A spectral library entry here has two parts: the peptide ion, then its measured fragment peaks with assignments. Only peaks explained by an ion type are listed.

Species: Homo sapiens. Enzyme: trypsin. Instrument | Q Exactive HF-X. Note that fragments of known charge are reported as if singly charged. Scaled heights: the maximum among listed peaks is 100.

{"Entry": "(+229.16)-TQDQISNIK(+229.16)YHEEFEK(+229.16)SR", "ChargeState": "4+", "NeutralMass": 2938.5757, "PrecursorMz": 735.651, "peaks": [[101.07, 3, "Q immonium"], [110.07, 7, "H immonium"], [136.08, 3, "Y immonium"], [175.12, 9, "y1"], [230.17, 31, "cleaved tag"], [331.22, 5, "b1"], [459.28, 4, "b2"], [574.31, 18, "b3"], [619.41, 6, "y3"], [702.36, 13, "b4"], [815.45, 5, "b5"], [895.52, 11, "y5"], [902.48, 3, "b6"], [1016.52, 5, "b7"], [1024.56, 10, "y6"], [1153.61, 6, "y7"], [1290.67, 7, "y8"], [1453.73, 6, "y9"], [1486.87, 7, "b9"], [1649.93, 4, "b10"], [1810.99, 6, "y10"], [1916.03, 3, "b12"], [1924.07, 3, "y11"], [2045.08, 4, "b13"], [2125.15, 11, "y13"], [2238.24, 3, "y14"], [2349.27, 4, "y15-NH3"], [2366.29, 6, "y15"], [2609.38, 4, "y17"], [2939.59, 100, "p"]]}
Confidence in the match: confident

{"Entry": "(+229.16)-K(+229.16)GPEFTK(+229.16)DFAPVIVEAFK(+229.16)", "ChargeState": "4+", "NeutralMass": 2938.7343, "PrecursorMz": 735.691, "peaks": [[102.06, 3, "E immonium"], [120.08, 7, "F immonium"], [169.13, 7, "int. PV-CO"], [185.17, 4, "int. VI-CO"], [197.13, 7, "int. PV"], [201.12, 3, "int. VE-CO"], [213.16, 2, "int. VI"], [229.12, 4, "int. VE"], [230.17, 25, "cleaved tag"], [310.21, 3, "int. PVI"], [376.28, 28, "y1"], [523.35, 25, "y2"], [559.44, 2, "a1"], [587.43, 4, "b1"], [594.38, 24, "y3"], [644.45, 3, "b2"], [705.42, 4, "y4-H2O"], [723.43, 25, "y4"], [822.49, 17, "y5"], [842.55, 2, "a4"], [870.55, 6, "b4"], [935.58, 7, "y6"], [1017.62, 2, "b5"], [1131.70, 3, "y8"], [1475.92, 3, "b7"], [1590.95, 83, "b8"], [1710.02, 13, "a9"], [1738.02, 45, "b9"], [1781.06, 9, "a10"], [1782.06, 11, "a10 isotope"], [1791.05, 4, "b10-H2O"], [1809.06, 100, "b10"], [1878.12, 3, "a11"], [1906.11, 45, "b11"], [1977.18, 26, "a12"], [2005.18, 65, "b12"], [2090.26, 4, "a13"], [2118.26, 16, "b13"]]}
Confidence in the match: confident

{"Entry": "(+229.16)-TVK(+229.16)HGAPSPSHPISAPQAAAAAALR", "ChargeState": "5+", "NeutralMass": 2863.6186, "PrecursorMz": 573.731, "peaks": [[110.07, 33, "H immonium"], [115.09, 28, "int. AA-CO"], [143.08, 16, "int. AA"], [158.09, 7, "y1-NH3"], [175.12, 37, "y1"], [183.15, 11, "int. PI-CO"], [211.14, 6, "int. PI"], [214.12, 14, "int. AAA"], [226.12, 19, "int. PQ"], [230.17, 18, "cleaved tag"], [271.18, 11, "y2-NH3"], [280.17, 9, "int. PIS-H2O"], [285.16, 7, "int. AAAA"], [297.16, 7, "int. APQ"], [298.18, 6, "int. PIS"], [342.21, 5, "y3-NH3"], [359.24, 16, "y3"], [369.21, 8, "int. PISA"], [501.32, 48, "y5"], [643.39, 26, "y7"], [714.43, 19, "y8"], [787.55, 6, "b3"], [924.61, 10, "b4"], [981.63, 16, "b5"], [1024.67, 10, "a6"], [1052.66, 48, "b6"], [1218.74, 11, "b8-H2O"], [1392.84, 9, "a10"], [1402.82, 28, "b10-H2O"], [1420.84, 39, "b10"], [1529.90, 66, "a11"], [1539.88, 37, "b11-H2O"], [1557.89, 100, "b11"], [1654.95, 13, "b12"], [1740.04, 44, "a13"], [1768.03, 41, "b13"], [1837.05, 80, "b14-H2O"], [1855.06, 27, "b14"], [1898.10, 8, "a15"], [1908.09, 87, "b15-H2O"], [1926.10, 35, "b15"], [2023.15, 7, "b16"], [2123.22, 11, "a17"], [2151.21, 26, "b17"], [2222.25, 6, "b18"]]}
Confidence in the match: confident

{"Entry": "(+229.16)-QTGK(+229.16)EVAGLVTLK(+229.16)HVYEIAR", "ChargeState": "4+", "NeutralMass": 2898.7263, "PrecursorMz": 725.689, "peaks": [[101.07, 3, "Q immonium"], [102.06, 2, "E immonium"], [110.07, 10, "H immonium"], [136.08, 5, "Y immonium"], [175.12, 15, "y1"], [230.17, 37, "cleaved tag"], [330.23, 2, "a1"], [358.23, 7, "b1"], [651.35, 3, "y5"], [721.44, 5, "b10 2+"], [750.42, 3, "y6"], [887.48, 6, "y7"], [974.61, 2, "a5"], [1002.60, 8, "b5"], [1101.67, 5, "b6"], [1172.71, 4, "b7"], [1229.73, 8, "b8"], [1244.74, 3, "y8"], [1314.82, 3, "a9"], [1342.82, 7, "b9"], [1357.82, 2, "y9"], [1458.87, 4, "y10"], [1542.93, 3, "b11"], [1728.05, 2, "y13"], [1799.08, 5, "y14"], [2013.27, 7, "b13"], [2150.33, 9, "b14"], [2249.41, 3, "b15"], [2412.47, 3, "b16"], [2541.51, 5, "b17"], [2542.52, 10, "y19"], [2899.74, 100, "p"]]}
Confidence in the match: confident

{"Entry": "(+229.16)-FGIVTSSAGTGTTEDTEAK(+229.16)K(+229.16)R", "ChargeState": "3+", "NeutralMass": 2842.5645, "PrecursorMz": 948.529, "peaks": [[175.12, 31, "y1"], [230.17, 93, "cleaved tag"], [349.24, 19, "a1"], [377.24, 31, "b1"], [434.26, 37, "b2"], [519.35, 24, "a3"], [532.38, 4, "y2"], [547.35, 50, "b3"], [618.42, 5, "a4"], [646.41, 34, "b4"], [747.46, 17, "b5"], [816.48, 4, "b6-H2O"], [834.49, 8, "b6"], [903.52, 7, "b7-H2O"], [921.53, 8, "b7"], [960.67, 30, "y4"], [974.55, 4, "b8-H2O"], [992.56, 7, "b8"], [1089.72, 5, "y5"], [1173.74, 10, "y6-NH3"], [1190.77, 100, "y6"], [1305.79, 20, "y7"], [1434.83, 4, "y8"], [1535.88, 9, "y9"], [1653.82, 11, "b15"], [1693.95, 12, "y11"], [1852.02, 15, "y13"], [1923.06, 9, "y14"], [2010.09, 10, "y15"], [2097.13, 19, "y16"], [2180.15, 7, "y17-H2O"], [2198.17, 29, "y17"], [2279.22, 5, "y18-H2O"], [2297.24, 24, "y18"], [2467.35, 18, "y20"]]}
Confidence in the match: confident

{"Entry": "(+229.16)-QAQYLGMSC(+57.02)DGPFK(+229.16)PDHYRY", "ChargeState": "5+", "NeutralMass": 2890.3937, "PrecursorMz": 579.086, "peaks": [[101.07, 8, "Q immonium"], [104.05, 12, "M immonium"], [110.07, 24, "H immonium"], [120.08, 12, "F immonium"], [133.04, 8, "C(cam) immonium"], [136.08, 100, "Y immonium"], [161.07, 18, "int. GM-CO"], [189.07, 11, "int. GM"], [230.17, 82, "cleaved tag"], [248.07, 6, "int. SC(+57.02)"], [330.23, 7, "a1"], [338.18, 5, "y2"], [358.23, 36, "b1"], [401.27, 6, "a2"], [429.27, 39, "b2"], [501.25, 5, "y3"], [529.33, 13, "a3"], [557.33, 97, "b3"], [602.39, 6, "int. PFK(+229.16)"], [638.31, 43, "y4"], [659.41, 8, "int. GPFK(+229.16)"], [692.40, 11, "a4"], [720.39, 39, "b4"], [850.39, 36, "y6"], [890.50, 6, "b6"], [1207.65, 9, "y7"], [1451.77, 13, "y9"], [1490.77, 5, "y10-H2O"], [1508.79, 45, "y10"], [1623.82, 12, "y11"], [1783.85, 5, "y12"], [1870.88, 13, "y13"]]}
Confidence in the match: confident